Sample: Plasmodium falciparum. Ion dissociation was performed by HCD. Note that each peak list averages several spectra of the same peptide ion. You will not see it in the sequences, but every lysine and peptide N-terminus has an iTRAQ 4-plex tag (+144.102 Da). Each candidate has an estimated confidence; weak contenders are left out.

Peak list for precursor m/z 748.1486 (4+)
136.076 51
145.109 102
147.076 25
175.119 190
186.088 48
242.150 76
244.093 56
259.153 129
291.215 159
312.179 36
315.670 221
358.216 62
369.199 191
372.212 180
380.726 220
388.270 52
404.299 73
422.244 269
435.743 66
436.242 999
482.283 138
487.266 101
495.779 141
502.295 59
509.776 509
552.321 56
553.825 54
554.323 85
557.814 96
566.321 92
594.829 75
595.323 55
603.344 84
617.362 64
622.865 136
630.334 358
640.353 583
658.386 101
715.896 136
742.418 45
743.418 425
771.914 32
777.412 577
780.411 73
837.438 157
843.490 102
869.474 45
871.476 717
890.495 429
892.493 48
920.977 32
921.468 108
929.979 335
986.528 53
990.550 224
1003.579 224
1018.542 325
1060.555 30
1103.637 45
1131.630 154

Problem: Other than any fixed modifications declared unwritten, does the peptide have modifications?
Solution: No, nothing to report.

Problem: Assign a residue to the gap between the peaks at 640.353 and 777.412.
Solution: Delta = 137.059; match: histidine (H) (residue mass 137.059).

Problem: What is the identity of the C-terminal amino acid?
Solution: R, that is, arginine.

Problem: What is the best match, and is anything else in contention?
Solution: {"RAEELQFIGQNEDALQILHSAIGHR": "almost certain"}

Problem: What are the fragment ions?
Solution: y1 at 175.119; y2 at 312.179; y3 at 369.199; y4 at 482.283; y6 at 640.353; y7 at 777.412; y8 at 890.495; y9 at 1003.579; y9²⁺ at 502.295; y11²⁺ at 622.865; y12²⁺ at 658.386; y15²⁺ at 837.438; y18²⁺ at 986.528; b4 at 630.334; b4²⁺ at 315.670; b5 at 743.418; b5²⁺ at 372.212; b6 at 871.476; b6²⁺ at 436.242; b7 at 1018.542; b7²⁺ at 509.776; b8 at 1131.630; b8²⁺ at 566.321; b9²⁺ at 594.829; b15²⁺ at 929.979; b15-H2O²⁺ at 920.977; b15-NH3²⁺ at 921.468; a6 at 843.490; a7 at 990.550; a8 at 1103.637; internal-GQ at 186.088; internal-LQ at 242.150; internal-NE at 244.093; intact tag at 145.109; b9²⁺+i at 595.323

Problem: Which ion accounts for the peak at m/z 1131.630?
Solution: The annotation at m/z 1131.630 is b8, which stands for the first 8 residues (RAEELQFI), charge 1+.

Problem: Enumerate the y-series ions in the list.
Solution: y1, y2, y3, y4, y6, y7, y8, y9, y11, y12, y15 and y18.